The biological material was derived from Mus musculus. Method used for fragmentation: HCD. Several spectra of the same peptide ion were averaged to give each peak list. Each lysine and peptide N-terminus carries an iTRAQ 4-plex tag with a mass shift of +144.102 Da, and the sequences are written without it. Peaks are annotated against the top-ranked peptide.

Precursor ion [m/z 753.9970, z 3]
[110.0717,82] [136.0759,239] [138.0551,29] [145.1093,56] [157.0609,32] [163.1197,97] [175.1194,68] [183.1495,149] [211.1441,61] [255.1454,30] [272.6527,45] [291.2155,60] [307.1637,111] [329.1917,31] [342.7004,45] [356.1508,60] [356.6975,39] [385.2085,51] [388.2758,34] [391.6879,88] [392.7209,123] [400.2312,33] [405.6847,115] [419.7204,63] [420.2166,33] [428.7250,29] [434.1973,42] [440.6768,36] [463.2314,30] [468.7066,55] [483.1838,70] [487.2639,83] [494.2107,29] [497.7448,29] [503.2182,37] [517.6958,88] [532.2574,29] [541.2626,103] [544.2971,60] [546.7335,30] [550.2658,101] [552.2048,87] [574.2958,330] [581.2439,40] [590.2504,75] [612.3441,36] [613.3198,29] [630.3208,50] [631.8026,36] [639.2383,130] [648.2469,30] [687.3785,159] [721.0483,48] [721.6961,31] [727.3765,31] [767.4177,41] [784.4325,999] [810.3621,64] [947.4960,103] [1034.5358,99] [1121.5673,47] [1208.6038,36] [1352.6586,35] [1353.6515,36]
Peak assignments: 175.1194 (y1 +R); 329.1917 (y3 +GP); 400.2312 (y4 +A); 487.2639 (y5 +S); 574.2958 (y6 +S); 687.3785 (y7 +I); 784.4325 (y8 +P); 392.7209 (y8^2); 947.4960 (y9 +Y); 1034.5358 (y10 +S); 1121.5673 (y11 +S); 1208.6038 (y12 +S); 1352.6586 (y14 +GS); 483.1838 (b7^2); 255.1454 (y2-NH3); 544.2971 (b4-H3PO4); 272.6527 (b4-H3PO4^2); 356.1508 (b5-H3PO4^2); 810.3621 (b6-H3PO4); 405.6847 (b6-H3PO4^2); 434.1973 (b7-H3PO4^2); 517.6958 (b8-H2O^2); 648.2469 (b11-H2O^2); 183.1495 (internal PI-CO); 211.1441 (internal PI); 385.2085 (internal PISS); 136.0759 (immonium Y); 145.1093 (whole tag); 1353.6515 (y14 iso1)
Peptide matches: {"S(+79.97)RSSS(+79.97)VGSSSSYPISSAGPR": "about even", "SRSS(+79.97)S(+79.97)VGSSSSYPISSAGPR": "less likely", "SRS(+79.97)SS(+79.97)VGSSSSYPISSAGPR": "less likely"}
The site of the modification is ambiguous.
Source protein: Plectin (Plec, Q9QXS1) | Species: Mus musculus